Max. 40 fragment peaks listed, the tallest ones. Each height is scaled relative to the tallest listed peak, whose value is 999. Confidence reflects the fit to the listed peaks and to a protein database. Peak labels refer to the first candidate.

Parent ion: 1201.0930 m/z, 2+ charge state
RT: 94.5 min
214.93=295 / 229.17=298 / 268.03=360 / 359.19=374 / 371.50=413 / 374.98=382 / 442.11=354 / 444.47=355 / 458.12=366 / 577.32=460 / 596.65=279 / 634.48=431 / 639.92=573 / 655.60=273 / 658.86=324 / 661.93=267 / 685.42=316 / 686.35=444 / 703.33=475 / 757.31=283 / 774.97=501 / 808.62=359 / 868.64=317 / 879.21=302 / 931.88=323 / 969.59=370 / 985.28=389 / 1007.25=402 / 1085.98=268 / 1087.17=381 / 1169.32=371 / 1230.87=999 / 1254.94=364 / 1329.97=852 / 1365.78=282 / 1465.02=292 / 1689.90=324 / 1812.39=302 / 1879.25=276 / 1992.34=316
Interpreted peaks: 458.12 -> y4 | 634.48 -> b5 | 655.60 -> y6-NH3 | 808.62 -> b7 | 1230.87 -> y11 | 1329.97 -> y12 | 1879.25 -> y17-NH3
ID: YTQLQSSYTVMNLSIVN[Deamidated]GEPR
Reliability: possible, 40%

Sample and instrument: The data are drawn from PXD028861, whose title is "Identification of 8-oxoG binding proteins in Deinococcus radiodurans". Origin (species): Deinococcus radiodurans R1 = ATCC 13939 = DSM 20539. Proteins were proteolysed with trypsin. Tandem mass spectra were obtained by HCD. Expect fragment mass errors of up to 0.5 m/z.